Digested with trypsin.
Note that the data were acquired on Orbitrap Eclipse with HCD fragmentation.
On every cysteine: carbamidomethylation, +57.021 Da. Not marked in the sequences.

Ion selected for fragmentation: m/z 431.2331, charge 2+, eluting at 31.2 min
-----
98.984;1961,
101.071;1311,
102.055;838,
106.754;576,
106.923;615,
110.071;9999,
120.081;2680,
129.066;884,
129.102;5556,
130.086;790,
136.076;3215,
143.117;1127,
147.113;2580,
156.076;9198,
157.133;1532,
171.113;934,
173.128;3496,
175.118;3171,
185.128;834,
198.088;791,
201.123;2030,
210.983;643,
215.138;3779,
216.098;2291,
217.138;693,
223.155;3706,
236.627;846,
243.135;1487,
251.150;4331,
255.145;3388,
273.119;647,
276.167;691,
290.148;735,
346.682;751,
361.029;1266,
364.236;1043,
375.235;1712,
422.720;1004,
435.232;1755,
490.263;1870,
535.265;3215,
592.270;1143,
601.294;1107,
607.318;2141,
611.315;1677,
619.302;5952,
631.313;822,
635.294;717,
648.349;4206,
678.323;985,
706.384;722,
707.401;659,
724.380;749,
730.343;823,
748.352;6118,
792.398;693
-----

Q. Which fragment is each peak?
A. imm. Q 101.071; imm. H 110.071; y1 156.076; a2 223.155; b2 251.150; y2 255.145; b3 364.236; prec-NH3²⁺ 422.720; b5 607.318; y5 611.315; b6 706.384

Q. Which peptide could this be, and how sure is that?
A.
1) HLLQDVH, probability 95%

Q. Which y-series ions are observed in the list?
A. y1, y2 and y5.

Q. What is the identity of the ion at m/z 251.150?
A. mz=251.150; ion=b2; description=the first 2 residues (HL), charge 1+

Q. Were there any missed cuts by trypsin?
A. Missed cleavages: none.